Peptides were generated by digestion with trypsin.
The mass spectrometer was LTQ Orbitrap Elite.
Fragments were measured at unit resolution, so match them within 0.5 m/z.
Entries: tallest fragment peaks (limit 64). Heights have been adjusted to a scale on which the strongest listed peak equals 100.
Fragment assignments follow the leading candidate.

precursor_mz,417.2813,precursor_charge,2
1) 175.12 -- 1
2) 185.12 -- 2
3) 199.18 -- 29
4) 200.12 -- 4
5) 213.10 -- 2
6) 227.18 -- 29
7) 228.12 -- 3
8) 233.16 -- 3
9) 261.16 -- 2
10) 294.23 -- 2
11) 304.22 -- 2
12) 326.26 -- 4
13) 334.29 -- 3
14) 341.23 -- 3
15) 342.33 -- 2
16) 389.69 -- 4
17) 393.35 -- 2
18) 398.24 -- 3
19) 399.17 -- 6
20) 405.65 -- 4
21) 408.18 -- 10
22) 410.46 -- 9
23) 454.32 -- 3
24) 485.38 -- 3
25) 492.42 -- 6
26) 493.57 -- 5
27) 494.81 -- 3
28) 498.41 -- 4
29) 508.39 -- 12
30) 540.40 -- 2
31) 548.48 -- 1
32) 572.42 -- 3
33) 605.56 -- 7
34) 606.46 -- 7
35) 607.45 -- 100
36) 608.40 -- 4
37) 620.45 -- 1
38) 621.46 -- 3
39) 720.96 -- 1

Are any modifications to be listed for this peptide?
Yes, the peptide bears a heavy SILAC label on R7.

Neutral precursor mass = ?
Result 832.548 Da; calc: (m/z − 1.00728) × 2.

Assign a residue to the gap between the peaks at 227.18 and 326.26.
With a residue mass of 99.07, valine (V) matches the gap of 99.08.

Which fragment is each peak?
393.35 = y3; 508.39 = y4; 607.45 = y5; 227.18 = b2; 326.26 = b3; 540.40 = b5; 199.18 = a2; 408.18 = prec-18^2; 608.40 = y5 13C

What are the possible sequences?
LIVDVIR[Label:13C(6)] 99%

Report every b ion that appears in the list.
b2, b3 and b5.

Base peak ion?
The signal at m/z 607.45 is annotated y5: the last 5 residues (VDVIR), charge 1+.

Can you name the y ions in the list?
y3, y4 and y5.

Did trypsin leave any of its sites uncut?
Count: 0.